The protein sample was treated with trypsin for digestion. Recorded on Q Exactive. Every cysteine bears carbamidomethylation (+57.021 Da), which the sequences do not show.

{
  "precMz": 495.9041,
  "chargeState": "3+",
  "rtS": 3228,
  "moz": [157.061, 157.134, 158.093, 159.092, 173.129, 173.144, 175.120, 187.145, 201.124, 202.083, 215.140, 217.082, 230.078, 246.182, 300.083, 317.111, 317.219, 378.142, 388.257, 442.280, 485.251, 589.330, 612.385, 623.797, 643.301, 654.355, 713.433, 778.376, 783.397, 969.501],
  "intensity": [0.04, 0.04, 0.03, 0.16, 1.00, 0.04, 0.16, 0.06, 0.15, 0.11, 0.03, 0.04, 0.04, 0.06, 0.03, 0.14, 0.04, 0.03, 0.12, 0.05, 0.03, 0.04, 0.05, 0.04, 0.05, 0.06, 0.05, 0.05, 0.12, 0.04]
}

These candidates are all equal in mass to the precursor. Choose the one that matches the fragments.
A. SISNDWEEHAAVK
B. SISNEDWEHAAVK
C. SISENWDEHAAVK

Selected: A, SISNDWEEHAAVK. The number of matched b and y ions is 8 for A, 6 for B and 6 for C.

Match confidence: very high
What each peak is: 159.092 (W immonium), 173.129 (a2), 201.124 (b2), 202.083 (internal SN), 230.078 (internal ND), 246.182 (y2), 317.111 (internal SND), 317.219 (y3), 388.257 (y4), 485.251 (y8^2), 643.301 (y11^2), 654.355 (y6), 783.397 (y7)